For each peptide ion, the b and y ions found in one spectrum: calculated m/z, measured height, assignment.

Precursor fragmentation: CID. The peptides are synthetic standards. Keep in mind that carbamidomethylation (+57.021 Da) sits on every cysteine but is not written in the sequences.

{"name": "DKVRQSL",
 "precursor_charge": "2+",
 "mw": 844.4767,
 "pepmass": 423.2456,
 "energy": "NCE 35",
 "data": {"132.102": [3, "y1"], "219.134": [5, "y2"], "244.129": [14, "b2"], "314.182": [8, "b5²⁺"], "343.198": [12, "b3"], "347.193": [3, "y3"], "357.698": [31, "b6²⁺"], "365.732": [100, "y6²⁺"], "499.299": [5, "b4"], "503.294": [43, "y4"], "602.362": [88, "y5"], "627.357": [9, "b5"], "714.389": [3, "b6"]}}

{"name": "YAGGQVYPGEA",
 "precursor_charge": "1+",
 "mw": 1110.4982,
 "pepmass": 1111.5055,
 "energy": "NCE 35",
 "data": {"373.172": [6, "y4"], "477.209": [3, "b5"], "536.235": [21, "y5"], "576.278": [10, "b6"], "635.304": [3, "y6"], "739.341": [100, "b7"], "836.394": [3, "b8"], "877.405": [3, "y9"], "893.415": [6, "b9"], "1022.458": [50, "b10"]}}

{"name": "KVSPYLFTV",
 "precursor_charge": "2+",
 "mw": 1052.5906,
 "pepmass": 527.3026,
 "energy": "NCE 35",
 "data": {"219.134": [49, "y2"], "228.171": [6, "b2"], "315.203": [35, "b3"], "366.202": [50, "y3"], "412.255": [1, "b4"], "418.239": [8, "b7²⁺"], "468.763": [90, "b8²⁺"], "479.286": [8, "y4"], "575.319": [13, "b5"], "642.350": [2, "y5"], "688.403": [87, "b6"], "739.403": [44, "y6"], "826.435": [12, "y7"], "835.471": [100, "b7"], "936.519": [47, "b8"]}}